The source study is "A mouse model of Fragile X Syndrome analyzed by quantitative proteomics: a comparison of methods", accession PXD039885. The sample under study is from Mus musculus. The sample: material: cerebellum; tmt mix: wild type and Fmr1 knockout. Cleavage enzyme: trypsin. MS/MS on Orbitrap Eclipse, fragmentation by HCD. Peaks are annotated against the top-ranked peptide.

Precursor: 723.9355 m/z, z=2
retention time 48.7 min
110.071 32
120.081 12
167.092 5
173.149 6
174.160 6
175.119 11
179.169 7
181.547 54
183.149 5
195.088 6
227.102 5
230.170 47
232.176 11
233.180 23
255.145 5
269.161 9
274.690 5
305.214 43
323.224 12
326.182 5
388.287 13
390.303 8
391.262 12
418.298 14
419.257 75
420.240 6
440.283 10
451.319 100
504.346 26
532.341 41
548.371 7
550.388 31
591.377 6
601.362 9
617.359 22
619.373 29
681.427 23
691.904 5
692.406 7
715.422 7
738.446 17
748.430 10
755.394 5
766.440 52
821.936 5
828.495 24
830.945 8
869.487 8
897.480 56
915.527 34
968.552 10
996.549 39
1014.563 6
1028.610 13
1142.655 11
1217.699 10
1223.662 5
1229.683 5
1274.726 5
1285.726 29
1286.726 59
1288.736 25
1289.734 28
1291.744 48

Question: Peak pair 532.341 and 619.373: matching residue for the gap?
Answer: The interval measures 87.032 and matches serine (S), residue mass 87.032.

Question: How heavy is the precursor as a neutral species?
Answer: (m/z − 1.00728) × 2 = 1445.856 Da.

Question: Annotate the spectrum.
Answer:
451.319 y1 +K(+304.21)
550.388 y2 +V
681.427 y3 +M
828.495 y4 +F
915.527 y5 +S
1028.610 y6 +I
419.257 b1 +(+304.21)-N
532.341 b2 +I
619.373 b3 +S
766.440 b4 +F
897.480 b5 +M
996.549 b6 +V
601.362 b3-H2O
748.430 b4-H2O
391.262 a1
504.346 a2
591.377 a3
738.446 a4
869.487 a5
968.552 a6
715.422 precursor-NH3^2+
120.081 Imm-F
305.214 whole tag

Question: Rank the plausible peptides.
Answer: (+304.21)-NISFMVK(+304.21)
Probability: 0.99

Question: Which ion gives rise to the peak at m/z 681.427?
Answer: mz=681.427; ion=y3; description=the last 3 residues (MVK), charge 1+

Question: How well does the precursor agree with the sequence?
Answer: The calculated m/z comes out at 723.9354, for an error of +0.2 ppm.

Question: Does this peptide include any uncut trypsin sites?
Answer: Missed cleavages: none.

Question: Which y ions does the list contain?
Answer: y1, y2, y3, y4, y5 and y6.